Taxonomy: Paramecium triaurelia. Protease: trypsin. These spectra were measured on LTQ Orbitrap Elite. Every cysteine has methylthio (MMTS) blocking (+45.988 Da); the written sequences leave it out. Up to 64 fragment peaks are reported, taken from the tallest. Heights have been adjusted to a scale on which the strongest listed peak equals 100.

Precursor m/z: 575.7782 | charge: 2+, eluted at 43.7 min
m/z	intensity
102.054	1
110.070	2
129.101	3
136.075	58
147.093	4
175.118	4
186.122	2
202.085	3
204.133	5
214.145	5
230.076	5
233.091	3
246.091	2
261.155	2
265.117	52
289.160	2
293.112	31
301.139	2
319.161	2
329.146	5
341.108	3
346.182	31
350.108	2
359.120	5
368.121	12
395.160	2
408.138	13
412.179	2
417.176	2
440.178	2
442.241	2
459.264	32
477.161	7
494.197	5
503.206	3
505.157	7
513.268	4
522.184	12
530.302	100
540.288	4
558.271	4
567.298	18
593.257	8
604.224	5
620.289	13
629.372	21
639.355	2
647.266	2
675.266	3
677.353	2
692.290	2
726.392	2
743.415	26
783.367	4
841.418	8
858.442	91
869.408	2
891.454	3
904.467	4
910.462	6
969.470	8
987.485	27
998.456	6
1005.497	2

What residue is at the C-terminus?
R, that is, arginine.

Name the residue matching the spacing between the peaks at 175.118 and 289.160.
The match is asparagine (N): gap 114.042, residue mass 114.043.

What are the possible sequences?
YEDNVALGNR, high, 99%

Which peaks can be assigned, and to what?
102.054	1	E immonium
110.070	2	?
129.101	3	?
136.075	58	Y immonium
147.093	4	?
175.118	4	y1
186.122	2	?
202.085	3	?
204.133	5	?
214.145	5	?
230.076	5	internal DN
233.091	3	?
246.091	2	?
261.155	2	?
265.117	52	a2
289.160	2	y2
293.112	31	b2
301.139	2	?
319.161	2	?
329.146	5	internal DNV
341.108	3	internal EDN-H2O
346.182	31	y3
350.108	2	?
359.120	5	internal EDN
368.121	12	?
395.160	2	?
408.138	13	b3
412.179	2	?
417.176	2	?
440.178	2	?
442.241	2	y4-NH3
459.264	32	y4
477.161	7	?
494.197	5	?
503.206	3	?
505.157	7	b4-NH3
513.268	4	y5-NH3
522.184	12	b4
530.302	100	y5
540.288	4	?
558.271	4	?
567.298	18	?
593.257	8	?
604.224	5	b5-NH3
620.289	13	?
629.372	21	y6
639.355	2	?
647.266	2	?
675.266	3	b6-NH3
677.353	2	?
692.290	2	b6
726.392	2	y7-NH3
743.415	26	y7
783.367	4	?
841.418	8	y8-NH3
858.442	91	y8
869.408	2	?
891.454	3	?
904.467	4	?
910.462	6	?
969.470	8	y9-H2O
987.485	27	y9
998.456	6	?
1005.497	2	?

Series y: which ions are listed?
y1, y2, y3, y4, y5, y6, y7, y8 and y9.

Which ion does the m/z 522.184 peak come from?
You are looking at b4 at m/z 522.184, which corresponds to the first 4 residues (YEDN), charge 1+.

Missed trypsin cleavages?
No, none.

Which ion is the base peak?
The peak at m/z 530.302 is y5: the last 5 residues (ALGNR), charge 1+.